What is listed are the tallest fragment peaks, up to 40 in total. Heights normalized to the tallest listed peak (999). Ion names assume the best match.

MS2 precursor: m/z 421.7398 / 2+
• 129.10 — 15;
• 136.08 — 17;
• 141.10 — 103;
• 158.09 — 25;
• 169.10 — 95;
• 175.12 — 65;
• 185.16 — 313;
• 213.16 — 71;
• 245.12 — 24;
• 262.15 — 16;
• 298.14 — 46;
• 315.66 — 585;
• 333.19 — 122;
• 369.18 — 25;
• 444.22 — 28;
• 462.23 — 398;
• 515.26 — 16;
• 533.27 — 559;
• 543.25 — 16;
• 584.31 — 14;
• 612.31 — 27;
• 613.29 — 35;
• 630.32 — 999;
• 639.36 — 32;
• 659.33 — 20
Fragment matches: y1 +R = 175.12, y2 +S = 262.15, y3 +A = 333.19, y4 +E = 462.23, y5 +A = 533.27, y6 +P = 630.32, y6 2+ = 315.66, b2 +VI = 213.16, y1-NH3 = 158.09, y2-NH3 = 245.12, y4-H2O = 444.22, y5-H2O = 515.26, y6-H2O = 612.31, y6-NH3 = 613.29, a2 = 185.16, int. PA-CO = 141.10, int. PA = 169.10, int. PAE = 298.14, int. PAEA = 369.18
Putative IDs:
1. VIPAEASR (99%)
PTMs: none
Chemical formula: C36H63N11O12
Calculated monoisotopic mass: 841.4658 Da
Mass error: -0.9 ppm
Bond coverage: 6 of 7
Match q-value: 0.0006

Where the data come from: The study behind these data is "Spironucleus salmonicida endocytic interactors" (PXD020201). Sample from Spironucleus salmonicida. Sample details: extract: native anti-HA co-immunoprecipitation eluate. enzyme=trypsin. MS instrument: Orbitrap Fusion Lumos.